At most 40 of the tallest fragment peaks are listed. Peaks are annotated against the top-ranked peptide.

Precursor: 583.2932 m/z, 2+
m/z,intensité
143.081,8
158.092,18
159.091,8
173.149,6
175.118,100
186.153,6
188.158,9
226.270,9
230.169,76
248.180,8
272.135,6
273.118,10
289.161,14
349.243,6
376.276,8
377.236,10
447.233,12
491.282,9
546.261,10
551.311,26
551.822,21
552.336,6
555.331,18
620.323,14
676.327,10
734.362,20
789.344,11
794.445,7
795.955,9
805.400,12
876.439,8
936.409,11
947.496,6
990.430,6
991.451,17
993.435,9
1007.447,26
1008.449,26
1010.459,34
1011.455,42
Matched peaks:
175.12: y1
546.26: y5
789.34: y7
377.24: b1
491.28: b2
620.32: b3
734.36: b4
805.40: b5
876.44: b6
991.45: b7
158.09: y1-NH3
272.14: y2-H2O
273.12: y2-NH3
349.24: a1
230.17: cleaved tag
First choice: (+229.16)-FNENAADR
Confidence: 0.99
Theoretical neutral mass: 1164.5726 Da | Mass error: -0.7 ppm | Explained intensity: 49% | Bond coverage: 7 of 7 | Protein's organism: Homo sapiens | Order taken from the database: none

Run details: Sample organism: Homo sapiens. Cell pellets lysed in SDT buffer, FASP trypsin digestion, TMT 6-plex labelling, high-pH reverse-phase fractionation, nanoLC C18 separation, Orbitrap data-dependent top10 HCD acquisition in positive mode. Experimental condition: strain: SaOS-2; material: osteosarcoma cells; tmt mix: MST4 overexpression and empty vector control, three replicates each. Peptides were produced with trypsin as the protease. Spectra were recorded on Orbitrap Fusion using HCD fragmentation.